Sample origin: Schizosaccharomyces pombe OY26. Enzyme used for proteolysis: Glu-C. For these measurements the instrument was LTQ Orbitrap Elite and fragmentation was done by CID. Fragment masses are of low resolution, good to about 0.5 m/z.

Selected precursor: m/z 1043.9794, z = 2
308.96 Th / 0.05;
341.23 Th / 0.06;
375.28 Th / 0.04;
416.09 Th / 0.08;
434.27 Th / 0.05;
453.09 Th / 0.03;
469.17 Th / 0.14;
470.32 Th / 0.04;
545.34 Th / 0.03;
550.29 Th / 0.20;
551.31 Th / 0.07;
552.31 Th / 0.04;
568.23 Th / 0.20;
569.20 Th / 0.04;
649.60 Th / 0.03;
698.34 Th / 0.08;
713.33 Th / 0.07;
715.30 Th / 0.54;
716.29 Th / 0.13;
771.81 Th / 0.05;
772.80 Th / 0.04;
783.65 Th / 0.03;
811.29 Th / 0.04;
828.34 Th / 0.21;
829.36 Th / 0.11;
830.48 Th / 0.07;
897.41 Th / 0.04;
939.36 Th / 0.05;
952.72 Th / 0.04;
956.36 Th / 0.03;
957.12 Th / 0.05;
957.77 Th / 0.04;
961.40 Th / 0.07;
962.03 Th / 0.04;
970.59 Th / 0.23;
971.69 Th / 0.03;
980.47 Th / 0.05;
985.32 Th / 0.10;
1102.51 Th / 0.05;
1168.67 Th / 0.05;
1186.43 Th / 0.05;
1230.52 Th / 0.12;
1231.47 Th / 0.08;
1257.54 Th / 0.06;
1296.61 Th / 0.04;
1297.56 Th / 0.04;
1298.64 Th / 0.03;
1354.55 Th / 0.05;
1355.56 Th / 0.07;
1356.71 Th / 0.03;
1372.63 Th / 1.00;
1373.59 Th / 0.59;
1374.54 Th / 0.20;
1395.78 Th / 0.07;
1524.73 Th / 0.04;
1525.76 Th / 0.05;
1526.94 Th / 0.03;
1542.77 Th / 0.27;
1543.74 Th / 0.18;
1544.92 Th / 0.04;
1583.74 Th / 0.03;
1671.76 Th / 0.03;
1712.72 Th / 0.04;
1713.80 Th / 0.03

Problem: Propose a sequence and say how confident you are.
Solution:
1) (ac)-SSQAEPSKGASNADPNEKVE (confidence 99%)

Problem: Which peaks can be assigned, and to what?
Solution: 375.28 y(3); 715.30 y(6); 1102.51 y(10); 1230.52 y(12); 1542.77 y(15); 771.81 y(15)²⁺; 1671.76 y(16); 416.09 b(4); 545.34 b(5); 985.32 b(10); 1186.43 b(12); 1257.54 b(13); 1372.63 b(14); 1583.74 b(16); 1712.72 b(17); 698.34 y(6)-NH3; 1524.73 y(15)-H2O; 1525.76 y(15)-NH3; 897.41 b(9)-NH3; 1168.67 b(12)-H2O; 1354.55 b(14)-H2O; 1355.56 b(14)-NH3; 970.59 b(19)²⁺ or y(19)-H2O²⁺; 716.29 y(6) isotope; 1231.47 y(12) isotope; 1356.71 b(14)-NH3 isotope; 1373.59 b(14) isotope; 1526.94 y(15)-NH3 isotope; 1543.74 y(15) isotope; 1713.80 b(17) isotope

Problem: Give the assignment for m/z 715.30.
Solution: m/z 715.30 is assigned as y(6), that is, the last 6 residues (PNEKVE), charge 1+.

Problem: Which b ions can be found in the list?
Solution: b4, b5, b10, b12, b13, b14, b16 and b17.